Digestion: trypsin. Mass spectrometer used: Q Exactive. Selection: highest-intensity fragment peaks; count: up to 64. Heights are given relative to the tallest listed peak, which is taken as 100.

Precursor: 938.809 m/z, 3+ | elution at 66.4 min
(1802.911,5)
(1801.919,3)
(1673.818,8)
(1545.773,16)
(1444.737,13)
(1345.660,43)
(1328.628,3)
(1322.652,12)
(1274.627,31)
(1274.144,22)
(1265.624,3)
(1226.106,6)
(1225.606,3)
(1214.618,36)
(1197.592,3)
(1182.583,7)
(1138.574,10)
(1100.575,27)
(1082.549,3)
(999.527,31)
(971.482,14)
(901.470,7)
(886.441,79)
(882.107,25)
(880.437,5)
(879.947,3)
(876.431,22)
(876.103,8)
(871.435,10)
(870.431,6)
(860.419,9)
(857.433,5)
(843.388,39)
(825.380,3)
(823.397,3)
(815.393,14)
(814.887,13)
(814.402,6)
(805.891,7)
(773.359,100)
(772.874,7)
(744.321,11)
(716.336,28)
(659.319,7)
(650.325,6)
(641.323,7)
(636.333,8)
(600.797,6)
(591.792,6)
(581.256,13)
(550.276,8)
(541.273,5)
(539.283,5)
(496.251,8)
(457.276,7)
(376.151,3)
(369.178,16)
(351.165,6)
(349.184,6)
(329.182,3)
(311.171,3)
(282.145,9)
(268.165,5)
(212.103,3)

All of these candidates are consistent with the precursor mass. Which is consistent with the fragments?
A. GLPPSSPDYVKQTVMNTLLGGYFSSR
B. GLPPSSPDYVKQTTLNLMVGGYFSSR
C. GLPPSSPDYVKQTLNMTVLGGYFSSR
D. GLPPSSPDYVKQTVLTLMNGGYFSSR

Choice A, GLPPSSPDYVKQTVMNTLLGGYFSSR.

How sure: firm
Peak labels:
* 349.184 = y3
* 496.251 = y4
* 659.319 = y5
* 716.336 = y6
* 773.359 = y7
* 886.441 = y8
* 999.527 = y9
* 1100.575 = y10
* 1214.618 = y11
* 1345.660 = y12
* 1444.737 = y13
* 1545.773 = y14
* 1673.818 = y15
* 1801.919 = y16
* 901.470 = y16 2+
* 1138.574 = y20 2+
* 1225.606 = y22 2+
* 1274.144 = y23 2+
* 1322.652 = y24 2+
* 882.107 = y24 3+
* 268.165 = b3
* 539.283 = b6
* 636.333 = b7
* 1197.592 = y11-NH3
* 1328.628 = y12-NH3
* 1265.624 = y23-NH3 2+
* 282.145 = int PPS
* 311.171 = int QTV-H2O
* 329.182 = int QTV
* 369.178 = int PPSS
* 376.151 = int PDY
* 457.276 = int VKQT
* 581.256 = int PPSSPD
* 1226.106 = y22 2+ isotope
* 1802.911 = y16 isotope